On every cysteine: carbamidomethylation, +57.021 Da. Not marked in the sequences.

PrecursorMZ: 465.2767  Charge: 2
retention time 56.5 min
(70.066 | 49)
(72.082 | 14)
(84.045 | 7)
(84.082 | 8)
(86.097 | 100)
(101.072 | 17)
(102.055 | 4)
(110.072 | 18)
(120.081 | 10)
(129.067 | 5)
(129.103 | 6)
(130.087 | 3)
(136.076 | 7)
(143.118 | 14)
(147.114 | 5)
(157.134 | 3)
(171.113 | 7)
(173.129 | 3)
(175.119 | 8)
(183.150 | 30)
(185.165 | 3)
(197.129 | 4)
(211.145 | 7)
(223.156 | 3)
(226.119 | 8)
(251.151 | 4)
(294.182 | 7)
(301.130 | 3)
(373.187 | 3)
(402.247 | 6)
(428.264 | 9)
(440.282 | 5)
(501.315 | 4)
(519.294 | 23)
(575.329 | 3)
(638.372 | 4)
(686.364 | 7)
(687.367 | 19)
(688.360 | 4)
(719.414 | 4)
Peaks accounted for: 147.114 y1 | 294.182 y2 | 519.294 y4 | 719.414 y6 | 211.145 b2 | 129.103 y1-H2O | 130.087 y1-NH3 | 183.150 a2 | 197.129 internal VP | 226.119 internal PQ | 373.187 internal PQF | 70.066 imm. P | 72.082 imm. V | 84.045 imm. Q-NH3 | 84.082 imm. K-NH3 | 86.097 imm. L/I | 101.072 imm. Q | 120.081 imm. F
Match: PITVPQFK
Confidence: 45%
Observed mass: 928.539 Da

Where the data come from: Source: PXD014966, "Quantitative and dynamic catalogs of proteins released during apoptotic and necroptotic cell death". Organism: Homo sapiens. Conditions of this sample: time: 1 h; method: label-free. Digestion was done with trypsin. The peptide ions were fragmented by HCD.